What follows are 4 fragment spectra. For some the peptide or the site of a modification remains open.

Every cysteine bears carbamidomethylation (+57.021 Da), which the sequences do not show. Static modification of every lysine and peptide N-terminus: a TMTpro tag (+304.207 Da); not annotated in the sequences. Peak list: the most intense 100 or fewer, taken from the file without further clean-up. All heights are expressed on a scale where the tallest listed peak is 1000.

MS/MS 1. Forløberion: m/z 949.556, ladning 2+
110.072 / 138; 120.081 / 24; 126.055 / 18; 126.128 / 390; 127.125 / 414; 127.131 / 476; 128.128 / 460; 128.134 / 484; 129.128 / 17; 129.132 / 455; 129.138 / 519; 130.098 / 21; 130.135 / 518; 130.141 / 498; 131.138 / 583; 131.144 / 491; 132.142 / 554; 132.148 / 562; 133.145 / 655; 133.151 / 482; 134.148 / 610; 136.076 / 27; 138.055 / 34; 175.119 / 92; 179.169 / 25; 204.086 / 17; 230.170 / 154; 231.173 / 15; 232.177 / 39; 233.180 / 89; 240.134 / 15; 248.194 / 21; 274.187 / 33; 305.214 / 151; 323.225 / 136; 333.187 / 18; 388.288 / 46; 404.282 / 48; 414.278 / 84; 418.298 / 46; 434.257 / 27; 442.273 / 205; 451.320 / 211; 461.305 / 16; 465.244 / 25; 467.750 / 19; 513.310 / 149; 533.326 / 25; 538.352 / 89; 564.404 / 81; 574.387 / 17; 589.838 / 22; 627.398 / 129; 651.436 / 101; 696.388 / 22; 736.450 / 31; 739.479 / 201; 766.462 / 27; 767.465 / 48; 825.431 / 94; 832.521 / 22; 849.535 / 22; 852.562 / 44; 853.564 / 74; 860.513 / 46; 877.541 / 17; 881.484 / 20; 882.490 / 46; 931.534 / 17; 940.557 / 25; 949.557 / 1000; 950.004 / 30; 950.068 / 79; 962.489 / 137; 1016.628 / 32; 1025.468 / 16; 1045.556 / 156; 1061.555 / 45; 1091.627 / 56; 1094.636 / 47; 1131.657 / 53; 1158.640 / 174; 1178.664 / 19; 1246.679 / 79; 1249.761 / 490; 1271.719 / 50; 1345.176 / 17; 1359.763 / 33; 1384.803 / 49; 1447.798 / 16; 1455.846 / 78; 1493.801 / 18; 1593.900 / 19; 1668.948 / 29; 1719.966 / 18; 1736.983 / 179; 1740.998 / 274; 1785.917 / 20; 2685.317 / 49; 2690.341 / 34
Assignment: no peptide assigned

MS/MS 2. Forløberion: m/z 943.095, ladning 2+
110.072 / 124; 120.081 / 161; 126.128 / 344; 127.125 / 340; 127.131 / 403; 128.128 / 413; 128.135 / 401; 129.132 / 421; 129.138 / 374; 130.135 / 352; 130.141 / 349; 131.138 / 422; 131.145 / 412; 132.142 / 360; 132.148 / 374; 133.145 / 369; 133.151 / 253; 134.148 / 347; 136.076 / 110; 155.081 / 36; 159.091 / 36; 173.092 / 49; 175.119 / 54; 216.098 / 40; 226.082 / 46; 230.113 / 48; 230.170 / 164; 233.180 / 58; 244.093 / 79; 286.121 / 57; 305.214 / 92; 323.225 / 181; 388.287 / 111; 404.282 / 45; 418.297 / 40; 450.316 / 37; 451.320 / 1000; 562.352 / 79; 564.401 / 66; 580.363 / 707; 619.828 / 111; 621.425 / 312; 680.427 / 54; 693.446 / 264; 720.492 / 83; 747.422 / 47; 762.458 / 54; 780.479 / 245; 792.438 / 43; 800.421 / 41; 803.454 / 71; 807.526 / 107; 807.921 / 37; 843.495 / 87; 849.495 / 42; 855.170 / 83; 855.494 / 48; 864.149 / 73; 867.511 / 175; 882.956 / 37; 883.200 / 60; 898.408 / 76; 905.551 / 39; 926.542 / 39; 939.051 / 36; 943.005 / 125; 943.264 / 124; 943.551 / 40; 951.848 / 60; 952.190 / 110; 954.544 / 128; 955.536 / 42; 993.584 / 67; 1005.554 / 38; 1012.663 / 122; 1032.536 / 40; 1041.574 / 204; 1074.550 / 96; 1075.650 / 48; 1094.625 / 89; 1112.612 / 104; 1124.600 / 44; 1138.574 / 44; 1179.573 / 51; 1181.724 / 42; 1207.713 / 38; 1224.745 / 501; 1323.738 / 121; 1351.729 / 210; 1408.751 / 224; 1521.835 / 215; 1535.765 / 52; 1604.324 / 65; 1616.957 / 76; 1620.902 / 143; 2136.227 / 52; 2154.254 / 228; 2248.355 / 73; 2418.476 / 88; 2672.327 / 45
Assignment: no confident match

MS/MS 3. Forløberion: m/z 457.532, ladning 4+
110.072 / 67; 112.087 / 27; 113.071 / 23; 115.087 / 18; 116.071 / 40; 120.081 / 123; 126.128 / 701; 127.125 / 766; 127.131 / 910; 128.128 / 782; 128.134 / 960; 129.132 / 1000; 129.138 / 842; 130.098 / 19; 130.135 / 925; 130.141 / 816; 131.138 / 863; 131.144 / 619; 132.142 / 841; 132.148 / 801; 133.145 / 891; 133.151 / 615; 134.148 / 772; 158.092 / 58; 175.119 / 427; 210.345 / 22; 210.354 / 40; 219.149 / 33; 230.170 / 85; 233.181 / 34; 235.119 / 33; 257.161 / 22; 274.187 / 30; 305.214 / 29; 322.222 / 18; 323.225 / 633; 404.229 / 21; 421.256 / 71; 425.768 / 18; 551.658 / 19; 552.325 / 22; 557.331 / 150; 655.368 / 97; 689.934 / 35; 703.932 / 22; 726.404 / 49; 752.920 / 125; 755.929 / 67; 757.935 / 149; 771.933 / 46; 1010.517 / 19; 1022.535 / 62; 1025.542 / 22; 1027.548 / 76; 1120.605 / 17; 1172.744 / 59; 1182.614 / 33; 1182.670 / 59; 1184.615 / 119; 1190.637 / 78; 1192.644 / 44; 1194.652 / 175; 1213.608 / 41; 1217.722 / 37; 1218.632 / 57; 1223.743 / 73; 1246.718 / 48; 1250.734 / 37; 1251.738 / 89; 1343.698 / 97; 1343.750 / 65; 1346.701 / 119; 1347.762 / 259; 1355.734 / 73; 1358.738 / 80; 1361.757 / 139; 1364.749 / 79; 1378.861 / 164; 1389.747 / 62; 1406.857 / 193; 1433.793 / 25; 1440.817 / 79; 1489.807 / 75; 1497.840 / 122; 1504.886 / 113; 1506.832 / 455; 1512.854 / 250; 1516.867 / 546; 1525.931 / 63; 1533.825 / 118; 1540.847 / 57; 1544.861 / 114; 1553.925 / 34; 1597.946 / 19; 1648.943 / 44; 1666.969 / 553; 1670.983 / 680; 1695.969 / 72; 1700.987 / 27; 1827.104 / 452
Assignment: no reliable match

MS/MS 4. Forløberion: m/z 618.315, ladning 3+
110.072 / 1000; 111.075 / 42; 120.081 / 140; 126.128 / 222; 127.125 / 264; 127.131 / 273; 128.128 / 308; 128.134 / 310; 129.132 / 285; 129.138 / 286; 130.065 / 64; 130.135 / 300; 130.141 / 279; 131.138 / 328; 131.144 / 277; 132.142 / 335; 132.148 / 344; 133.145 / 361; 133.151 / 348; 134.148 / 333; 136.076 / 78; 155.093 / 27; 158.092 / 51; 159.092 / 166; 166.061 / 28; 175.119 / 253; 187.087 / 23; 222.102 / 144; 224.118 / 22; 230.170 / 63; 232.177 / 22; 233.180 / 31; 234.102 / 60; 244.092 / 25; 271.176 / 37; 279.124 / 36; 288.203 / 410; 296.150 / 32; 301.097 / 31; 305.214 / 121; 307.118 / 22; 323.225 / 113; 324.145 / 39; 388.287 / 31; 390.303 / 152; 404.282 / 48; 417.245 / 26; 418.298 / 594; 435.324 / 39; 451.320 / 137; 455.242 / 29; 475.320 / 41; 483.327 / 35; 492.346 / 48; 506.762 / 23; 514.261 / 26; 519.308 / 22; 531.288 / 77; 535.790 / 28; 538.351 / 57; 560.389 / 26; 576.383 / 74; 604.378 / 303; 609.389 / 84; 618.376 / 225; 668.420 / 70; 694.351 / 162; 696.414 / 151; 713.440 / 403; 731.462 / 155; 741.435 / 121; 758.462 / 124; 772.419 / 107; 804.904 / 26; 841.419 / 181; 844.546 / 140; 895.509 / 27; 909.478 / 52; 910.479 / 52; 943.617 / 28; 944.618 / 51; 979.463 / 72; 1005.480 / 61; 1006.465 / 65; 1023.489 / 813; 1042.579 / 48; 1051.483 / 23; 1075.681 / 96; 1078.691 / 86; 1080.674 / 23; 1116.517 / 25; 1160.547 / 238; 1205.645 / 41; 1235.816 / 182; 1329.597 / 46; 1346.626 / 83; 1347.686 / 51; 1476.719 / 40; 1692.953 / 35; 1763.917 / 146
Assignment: not identified

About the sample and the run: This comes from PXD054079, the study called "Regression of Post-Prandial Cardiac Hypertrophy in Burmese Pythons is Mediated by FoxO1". The sample was obtained from Python bivittatus. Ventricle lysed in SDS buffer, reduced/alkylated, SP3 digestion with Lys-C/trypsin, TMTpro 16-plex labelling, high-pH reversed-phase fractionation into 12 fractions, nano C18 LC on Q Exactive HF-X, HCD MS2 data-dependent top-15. Proteins were cut into peptides with trypsin. Instrument of acquisition: Q Exactive HF-X. Peaks come from MaxQuant's processed lists, in which most multiply charged fragments are given as 1+.